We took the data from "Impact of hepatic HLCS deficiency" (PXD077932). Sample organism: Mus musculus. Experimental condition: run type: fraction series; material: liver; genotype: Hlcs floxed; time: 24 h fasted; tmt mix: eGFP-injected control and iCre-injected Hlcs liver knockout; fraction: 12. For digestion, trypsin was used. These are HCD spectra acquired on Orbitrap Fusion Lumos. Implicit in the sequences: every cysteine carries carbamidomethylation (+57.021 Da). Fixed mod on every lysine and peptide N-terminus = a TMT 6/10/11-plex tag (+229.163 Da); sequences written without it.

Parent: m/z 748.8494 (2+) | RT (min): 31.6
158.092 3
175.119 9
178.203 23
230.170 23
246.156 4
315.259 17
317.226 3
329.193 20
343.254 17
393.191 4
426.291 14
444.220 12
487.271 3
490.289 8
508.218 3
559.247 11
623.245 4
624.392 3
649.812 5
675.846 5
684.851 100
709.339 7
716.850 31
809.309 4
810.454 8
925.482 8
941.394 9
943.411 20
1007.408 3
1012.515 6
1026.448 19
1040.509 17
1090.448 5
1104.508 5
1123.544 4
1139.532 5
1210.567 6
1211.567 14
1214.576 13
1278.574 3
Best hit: LM[Oxidation]PTADDDM[Oxidation]AR (firm)
Formula: C57[13C]4H102N15[15N]O23S2
Precursor mass error: -0.5 ppm
Bonds covered: 8 of 10
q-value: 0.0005
Measured neutral mass: 1495.684 Da
Residues whose order the peaks leave open: P3-T4, A5-D6
Labelled peaks: {"158.09": "y(1)-NH3", "175.12": "y(1)", "230.17": "whole tag", "246.16": "y(2)", "315.26": "a(1)", "329.19": "y(3)-CH4SO", "343.25": "b(1)", "393.19": "y(3)", "426.29": "b(2)-CH4SO", "444.22": "y(4)-CH4SO", "490.29": "b(2)", "508.22": "y(4)", "559.25": "y(5)-CH4SO", "623.25": "y(5)", "624.39": "b(4)-CH4SO", "716.85": "precursor-CH4SO(2+)", "809.31": "y(7)", "810.45": "b(6)-CH4SO", "925.48": "b(7)-CH4SO", "943.41": "y(9)-CH4SO", "1007.41": "y(9)", "1040.51": "b(8)-CH4SO", "1090.45": "y(10)-CH4SO", "1104.51": "b(8)"}